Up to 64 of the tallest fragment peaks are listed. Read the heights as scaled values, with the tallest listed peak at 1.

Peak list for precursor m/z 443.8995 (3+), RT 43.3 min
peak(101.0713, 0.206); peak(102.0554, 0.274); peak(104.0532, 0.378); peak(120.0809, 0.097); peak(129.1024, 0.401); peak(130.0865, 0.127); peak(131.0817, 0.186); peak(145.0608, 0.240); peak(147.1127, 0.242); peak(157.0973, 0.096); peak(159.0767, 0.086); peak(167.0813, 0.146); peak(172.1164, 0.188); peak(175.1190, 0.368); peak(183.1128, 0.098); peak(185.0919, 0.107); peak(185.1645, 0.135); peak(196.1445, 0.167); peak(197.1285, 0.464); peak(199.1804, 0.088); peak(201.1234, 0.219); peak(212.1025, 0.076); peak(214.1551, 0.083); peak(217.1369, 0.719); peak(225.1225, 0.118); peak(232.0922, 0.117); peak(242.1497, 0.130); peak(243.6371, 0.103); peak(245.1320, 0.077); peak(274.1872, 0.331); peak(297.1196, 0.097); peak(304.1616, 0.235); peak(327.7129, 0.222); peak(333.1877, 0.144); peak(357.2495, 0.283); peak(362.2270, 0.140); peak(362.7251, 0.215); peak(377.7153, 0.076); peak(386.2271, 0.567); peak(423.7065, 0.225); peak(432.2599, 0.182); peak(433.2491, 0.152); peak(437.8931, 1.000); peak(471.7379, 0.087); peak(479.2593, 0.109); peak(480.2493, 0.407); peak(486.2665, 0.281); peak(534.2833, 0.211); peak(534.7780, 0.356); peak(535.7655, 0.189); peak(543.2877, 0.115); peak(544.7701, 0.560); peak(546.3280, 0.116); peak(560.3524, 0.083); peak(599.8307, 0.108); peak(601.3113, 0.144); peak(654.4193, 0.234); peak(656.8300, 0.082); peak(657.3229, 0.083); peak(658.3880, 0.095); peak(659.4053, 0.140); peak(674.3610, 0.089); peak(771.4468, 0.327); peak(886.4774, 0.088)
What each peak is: {"y1+": 175.1190, "y3+": 333.1877, "y4+": 432.2599, "y5+": 560.3524, "y7+": 771.4468, "y7++": 386.2271, "y8+": 886.4774, "y9++": 479.2593, "y10++": 543.2877, "y11++": 599.8307, "b2+": 245.1320, "y7-NH3++": 377.7153, "y10-H2O++": 534.2833, "y10-NH3++": 534.7780, "a2+": 217.1369, "immonium Q": 101.0713, "immonium M": 104.0532}
Best match: MLQADPNKVSAR [fairly high, 90%]
Modified residues: none
Monoisotopic mass: 1328.6871 Da
Share of listed intensity explained: 30%
Species: Homo sapiens

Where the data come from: Species in the dataset: Homo sapiens and Mus musculus. Enzyme used for proteolysis: trypsin. Measured on Q Exactive.